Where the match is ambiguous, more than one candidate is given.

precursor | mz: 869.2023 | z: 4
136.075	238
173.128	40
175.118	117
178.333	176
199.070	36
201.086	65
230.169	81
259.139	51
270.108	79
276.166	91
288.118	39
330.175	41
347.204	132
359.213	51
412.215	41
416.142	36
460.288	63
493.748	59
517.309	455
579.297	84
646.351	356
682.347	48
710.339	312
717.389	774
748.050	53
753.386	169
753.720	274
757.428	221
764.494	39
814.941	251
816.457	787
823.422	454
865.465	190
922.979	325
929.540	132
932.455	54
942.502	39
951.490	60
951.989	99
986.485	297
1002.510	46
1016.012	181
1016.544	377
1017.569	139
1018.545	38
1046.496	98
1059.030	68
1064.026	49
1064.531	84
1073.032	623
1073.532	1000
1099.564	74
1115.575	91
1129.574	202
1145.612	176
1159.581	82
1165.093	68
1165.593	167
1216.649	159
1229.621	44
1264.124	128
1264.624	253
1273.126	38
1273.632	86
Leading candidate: (tmt)-EYGMIYLGK(tmt)DTN(deam)GENIAESLVAEGLATR
Assignment confidence: firm, 98%
Could also be: none in contention
PTMs: a TMT 6/10/11-plex tag on the N-terminus, a TMT 6/10/11-plex tag on K9 and deamidation on N12
Elemental formula: C146[13C]8H247N35[15N]2O51S
Calculated mass: 3472.7801 Da
Intensity explained: 83%
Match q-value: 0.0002
Protein match: Staphylococcal nuclease domain-containing protein 1 (SND1, Q7KZF4)
Location: 108-135
Species: Homo sapiens
Stretches of unproven order: Y2-G3, G8-K9
Identified fragments: b15++ isotope (1073.532), y8 (816.457), y7 (717.389), b15++ (1073.032), y5 (517.309), b5 (823.422), y6 (646.351), b12++ (922.979), b4 (710.339), b6 (986.485), b19-NH3++ (1264.624), b10++ (814.941), immonium Y (136.075), b9++ (757.428), b16++ (1129.574), b11++ (865.465), b14++ (1016.012), y11 (1145.612), b17++ isotope (1165.593), y12 (1216.649), y9 (929.540), y3 (347.204), b19-H2O++ (1264.124), y1 (175.118), b13++ isotope (951.989), y2 (276.166), b19++ isotope (1273.632), b3 (579.297), b15-H2O++ isotope (1064.531), tag ion (230.169), int AES-H2O (270.108), b7 (1099.564), b17++ (1165.093), int AE (201.086), y4 (460.288), b13++ (951.490), b1 (359.213), y2-NH3 (259.139), b15-H2O++ (1064.026), a4 (682.347), b18++ (1229.621), y3-NH3 (330.175), int AES (288.118), b19++ (1273.126), int N(deam)GEN (416.142)

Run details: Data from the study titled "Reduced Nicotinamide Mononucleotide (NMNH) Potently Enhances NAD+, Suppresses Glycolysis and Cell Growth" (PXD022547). This sample is of Homo sapiens origin. Recorded for this sample: material: cultured cells. The protease here was trypsin. How were the spectra acquired? On Orbitrap Fusion Lumos, using HCD.